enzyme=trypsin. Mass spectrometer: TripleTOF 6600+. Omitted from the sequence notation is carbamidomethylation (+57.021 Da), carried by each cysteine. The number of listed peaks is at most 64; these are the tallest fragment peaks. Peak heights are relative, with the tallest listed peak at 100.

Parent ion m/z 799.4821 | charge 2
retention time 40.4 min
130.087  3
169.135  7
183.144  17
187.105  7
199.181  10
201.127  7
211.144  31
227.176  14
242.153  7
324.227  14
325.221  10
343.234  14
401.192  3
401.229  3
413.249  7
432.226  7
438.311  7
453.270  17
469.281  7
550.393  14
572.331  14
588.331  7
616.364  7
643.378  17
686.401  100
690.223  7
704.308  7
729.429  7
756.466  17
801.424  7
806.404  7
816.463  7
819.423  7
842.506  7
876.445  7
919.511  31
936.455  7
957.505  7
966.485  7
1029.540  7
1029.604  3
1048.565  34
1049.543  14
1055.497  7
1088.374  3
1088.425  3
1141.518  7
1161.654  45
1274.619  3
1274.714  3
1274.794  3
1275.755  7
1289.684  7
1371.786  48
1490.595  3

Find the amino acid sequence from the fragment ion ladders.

Neutral precursor mass: 1596.950 Da, from m/z 799.4821 at charge 2+.

Starting from water plus a proton (19.018), the y series reads from the C-terminus:
y ion 343.234: +324.216 = a gap, not read here
y ion 572.331: +229.097 = a gap that fits Q + T (order open)
y ion 643.378: +71.047 = A
y ion 756.466: +113.088 = L/I
y ion 919.511: +163.045 = Y
y ion 1048.565: +129.054 = E
y ion 1161.654: +113.089 = L/I
y ion 1371.786: +210.132 = a gap that fits L/I + P (order open)
Remaining mass between the last y ion and MH+: 226.17 = a gap consistent with L/I + L/I

From the N-terminus, the b series, with one proton (1.007) as its origin:
b2 227.176: +226.169 = a gap consistent with L/I + L/I
b3 324.227: +97.051 = P
b5 550.393: +226.166 = a gap consistent with L/I + L/I
b7 842.506: +292.113 = a gap that fits E + Y (order open)

Joining the ladders at b 324.227 and y 1161.654: 113.08 = L/I

From these steps alone: [226.169 Da]PLLEYLA[229.097 Da][324.216 Da]. I and L are not distinguished.

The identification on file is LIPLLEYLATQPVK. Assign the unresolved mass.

- LI: calculated 226.168, observed 226.169
- TQ: calculated 229.106, observed 229.097
- PVK: calculated 324.216, observed 324.216
Calculated mass 1596.949 Da; observed 1596.950 Da.

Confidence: 99%
Fragment matches: 130.09 y1-NH3, 199.18 a2, 211.14 int. IP, 227.18 b2, 324.23 b3, 325.22 y3-H2O, 343.23 y3, 453.27 int. PLLE, 550.39 b5, 572.33 y5, 643.38 y6, 686.40 y12^2, 756.47 y7, 842.51 b7, 919.51 y8, 1048.57 y9, 1161.65 y10, 1274.71 y11, 1371.79 y12